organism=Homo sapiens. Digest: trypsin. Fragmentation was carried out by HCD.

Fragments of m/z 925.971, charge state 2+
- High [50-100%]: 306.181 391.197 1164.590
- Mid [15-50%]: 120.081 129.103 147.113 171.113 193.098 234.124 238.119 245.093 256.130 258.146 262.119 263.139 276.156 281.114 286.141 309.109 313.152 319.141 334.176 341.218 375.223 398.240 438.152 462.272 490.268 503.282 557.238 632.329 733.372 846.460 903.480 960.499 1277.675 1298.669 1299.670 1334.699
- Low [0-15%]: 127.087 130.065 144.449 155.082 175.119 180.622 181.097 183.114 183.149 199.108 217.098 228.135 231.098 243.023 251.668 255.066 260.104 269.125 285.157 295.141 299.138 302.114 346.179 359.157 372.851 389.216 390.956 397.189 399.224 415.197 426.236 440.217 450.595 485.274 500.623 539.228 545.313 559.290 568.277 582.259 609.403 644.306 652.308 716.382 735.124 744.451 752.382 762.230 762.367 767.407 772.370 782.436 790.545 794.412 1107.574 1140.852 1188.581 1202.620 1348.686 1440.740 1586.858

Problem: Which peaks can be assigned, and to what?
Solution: y11 1164.59, b2 262.12, y9 960.50, a2 234.12, int(GPT) 256.13, imm(F) 120.08, y6 733.37, y13 1334.70, y4 503.28, y3 375.22, y2-H2O 258.15, b6-NH3 557.24, int(GPTG) 313.15, y5 632.33, y12 1277.68, y1-H2O 129.10, y2 276.16, y7 846.46, b2-NH3 245.09, b3 319.14, y1 147.11, int(GPT-H2O) 238.12, y8 903.48, y10 1107.57, b3-NH3 302.11, int(GIG) 228.14, y4-H2O 485.27, int(PTGIG) 426.24, int(TQ(deam)Q) 359.16

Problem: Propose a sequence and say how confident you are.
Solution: NFGPTGIGFGGLTQ(deam)QVEK
Confidence: 0.98

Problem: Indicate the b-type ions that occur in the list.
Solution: b2 and b3.